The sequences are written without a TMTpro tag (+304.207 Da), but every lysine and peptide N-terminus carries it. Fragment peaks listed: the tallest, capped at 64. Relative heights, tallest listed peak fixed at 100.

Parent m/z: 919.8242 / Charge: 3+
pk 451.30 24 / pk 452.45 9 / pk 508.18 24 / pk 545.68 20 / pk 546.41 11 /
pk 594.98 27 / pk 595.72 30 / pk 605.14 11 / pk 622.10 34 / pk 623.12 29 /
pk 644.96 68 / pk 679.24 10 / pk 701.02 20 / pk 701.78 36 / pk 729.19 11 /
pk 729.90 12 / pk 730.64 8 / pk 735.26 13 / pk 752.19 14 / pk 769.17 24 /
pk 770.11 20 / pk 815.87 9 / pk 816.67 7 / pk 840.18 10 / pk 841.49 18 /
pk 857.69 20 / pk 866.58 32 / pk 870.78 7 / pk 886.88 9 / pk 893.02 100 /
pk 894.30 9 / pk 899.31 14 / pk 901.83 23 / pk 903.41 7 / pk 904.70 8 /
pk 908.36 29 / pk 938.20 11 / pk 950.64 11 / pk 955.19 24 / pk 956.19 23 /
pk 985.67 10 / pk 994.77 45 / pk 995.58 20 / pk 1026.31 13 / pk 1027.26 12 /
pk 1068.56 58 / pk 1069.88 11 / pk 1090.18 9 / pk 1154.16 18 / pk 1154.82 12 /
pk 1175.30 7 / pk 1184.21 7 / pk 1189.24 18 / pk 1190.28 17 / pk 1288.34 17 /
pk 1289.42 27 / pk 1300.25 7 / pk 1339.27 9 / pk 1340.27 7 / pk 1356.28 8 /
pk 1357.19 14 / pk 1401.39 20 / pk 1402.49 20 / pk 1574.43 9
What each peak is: 451.30 y1, 452.45 y1+i, 508.18 y2, 605.14 y3-NH3, 622.10 y3, 644.96 b11²⁺, 679.24 y11²⁺, 701.78 b12²⁺, 729.90 b13²⁺, 735.26 y12²⁺, 752.19 y4-NH3, 769.17 y4, 815.87 b15²⁺, 840.18 y5, 866.58 b16²⁺, 893.02 b17-H2O²⁺, 901.83 b17²⁺, 938.20 y6-NH3, 955.19 y6, 994.77 b19²⁺, 1026.31 y7, 1068.56 b20²⁺, 1090.18 b9, 1154.16 b22²⁺, 1184.21 y9, 1189.24 b10, 1288.34 b11, 1356.28 y11, 1401.39 b12, 1402.49 b12+i
Leading candidate: TADAAGLDAVVLGDGTADAFNGK - 99%
Modified residues: only the fixed ones; Theoretical neutral mass: 2756.4478 Da; Precursor mass error: +1.1 ppm; Backbone bonds with an ion: 14 of 22; Measured neutral mass: 2756.451 Da; Stretches of unproven order: T1-A9

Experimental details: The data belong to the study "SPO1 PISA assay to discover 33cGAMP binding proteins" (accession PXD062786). Biological source: Bacillus phage SPO1. Experimental condition: material: phage-infected cell lysate; extract: soluble protein after heat treatment (PISA); multiplexed conditions: buffer control, 3′3′-cGAMP 200 µM, 3′3′-cGG 200 µM; heat gradient 48–58 °C. The peptides come from proteins digested with trypsin. Instrument used: Orbitrap Eclipse. Fragmentation used: CID. Fragment masses are of low resolution, good to about 0.5 m/z.